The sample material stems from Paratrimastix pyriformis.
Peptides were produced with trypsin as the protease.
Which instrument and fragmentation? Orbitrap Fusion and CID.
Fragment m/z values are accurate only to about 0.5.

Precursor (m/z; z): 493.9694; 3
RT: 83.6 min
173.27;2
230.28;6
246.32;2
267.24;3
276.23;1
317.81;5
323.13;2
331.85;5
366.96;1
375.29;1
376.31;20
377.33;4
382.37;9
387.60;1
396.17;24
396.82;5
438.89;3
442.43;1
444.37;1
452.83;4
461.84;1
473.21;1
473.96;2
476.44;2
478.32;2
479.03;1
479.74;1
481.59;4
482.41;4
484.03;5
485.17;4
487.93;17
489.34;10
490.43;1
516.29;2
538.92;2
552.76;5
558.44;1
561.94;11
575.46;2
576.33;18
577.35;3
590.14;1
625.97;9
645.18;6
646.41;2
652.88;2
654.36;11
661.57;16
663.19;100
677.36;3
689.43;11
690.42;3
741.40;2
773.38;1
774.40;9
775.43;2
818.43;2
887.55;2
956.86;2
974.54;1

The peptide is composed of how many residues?
Residues: 8.

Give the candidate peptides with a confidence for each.
(+229.16)-FREELSLK(+229.16) (confidence 0.99)

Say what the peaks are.
267.24 = b2++ | 331.85 = b3++ | 376.31 = y1 | 396.17 = b4++ | 452.83 = b5++ | 489.34 = y2 | 490.43 = y2 13C | 576.33 = y3 | 577.35 = y3 13C | 689.43 = y4 | 690.42 = y4 13C | 774.40 = b4-NH3 | 775.43 = b4-NH3 13C | 818.43 = y5

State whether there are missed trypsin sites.
Yes: after R2 (1 in all).

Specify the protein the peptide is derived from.
WD40 repeat protein (PAPYR_3362, A0ABQ8UMF2), residues 447 to 454.